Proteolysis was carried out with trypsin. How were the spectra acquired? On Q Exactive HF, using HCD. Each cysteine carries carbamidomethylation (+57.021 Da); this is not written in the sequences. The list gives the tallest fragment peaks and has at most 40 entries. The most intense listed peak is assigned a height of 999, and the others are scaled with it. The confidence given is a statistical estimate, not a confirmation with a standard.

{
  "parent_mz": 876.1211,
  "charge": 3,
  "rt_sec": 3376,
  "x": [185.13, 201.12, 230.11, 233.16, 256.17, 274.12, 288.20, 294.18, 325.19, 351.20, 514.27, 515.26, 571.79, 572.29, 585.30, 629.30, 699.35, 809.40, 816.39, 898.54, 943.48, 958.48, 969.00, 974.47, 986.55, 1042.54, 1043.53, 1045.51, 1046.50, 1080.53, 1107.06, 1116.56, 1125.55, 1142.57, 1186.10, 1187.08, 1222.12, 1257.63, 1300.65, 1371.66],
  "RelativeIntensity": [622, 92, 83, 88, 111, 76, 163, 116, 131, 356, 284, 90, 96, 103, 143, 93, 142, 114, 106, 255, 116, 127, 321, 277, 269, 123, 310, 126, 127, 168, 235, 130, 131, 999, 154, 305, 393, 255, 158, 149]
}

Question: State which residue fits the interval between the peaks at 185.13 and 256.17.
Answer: Observed difference: 71.04. Matching residue: alanine (A). Residue mass: 71.04.

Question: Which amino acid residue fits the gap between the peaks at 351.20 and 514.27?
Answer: The spacing of 163.07 matches tyrosine (Y), whose residue mass is 163.06.

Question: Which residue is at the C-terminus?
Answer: K = lysine.

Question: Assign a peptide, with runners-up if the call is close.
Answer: LAASAEFIERPDALPAFQNAYGFK
Match confidence: 0.90

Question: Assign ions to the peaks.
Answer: [(185.13, "b2"), (230.11, "int. AAS"), (256.17, "b3"), (294.18, "y2"), (325.19, "b4-H2O"), (351.20, "y3"), (514.27, "y4"), (571.79, "y10++"), (572.29, "y10++ 13C"), (585.30, "y5"), (629.30, "int. PAFQNA"), (699.35, "y6"), (969.00, "y17++"), (974.47, "y8"), (1042.54, "y18++"), (1045.51, "y9"), (1107.06, "y19++"), (1125.55, "y10-NH3"), (1142.57, "y10"), (1186.10, "y21++"), (1300.65, "b12")]

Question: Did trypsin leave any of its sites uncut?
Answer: Missed sites: 0.